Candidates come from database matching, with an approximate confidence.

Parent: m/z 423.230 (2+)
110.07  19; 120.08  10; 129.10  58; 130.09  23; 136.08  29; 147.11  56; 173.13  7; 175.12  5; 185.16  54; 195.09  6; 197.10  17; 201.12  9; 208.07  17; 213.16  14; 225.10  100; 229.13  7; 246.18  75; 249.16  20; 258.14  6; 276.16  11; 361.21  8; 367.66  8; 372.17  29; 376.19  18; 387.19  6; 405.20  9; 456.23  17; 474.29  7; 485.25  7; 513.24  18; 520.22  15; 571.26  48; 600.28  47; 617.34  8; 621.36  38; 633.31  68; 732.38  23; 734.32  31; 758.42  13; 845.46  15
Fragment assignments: 110.07 [immonium H]; 120.08 [immonium F]; 129.10 [y1-H2O]; 130.09 [y1-NH3]; 147.11 [y1]; 197.10 [a2]; 225.10 [b2]; 246.18 [y2]; 361.21 [y3]; 372.17 [b3]; 376.19 [int. FLD]; 474.29 [y4]; 485.25 [b4]; 513.24 [int. HFLD]; 600.28 [b5]; 621.36 [y5]; 758.42 [y6]
Match: SHFLDVK [confident, 98%]
Share of listed intensity explained: 56%
Backbone bonds with an ion: 6 of 6
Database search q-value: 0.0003
Order taken from the database: none

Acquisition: Proteins were cut into peptides with trypsin.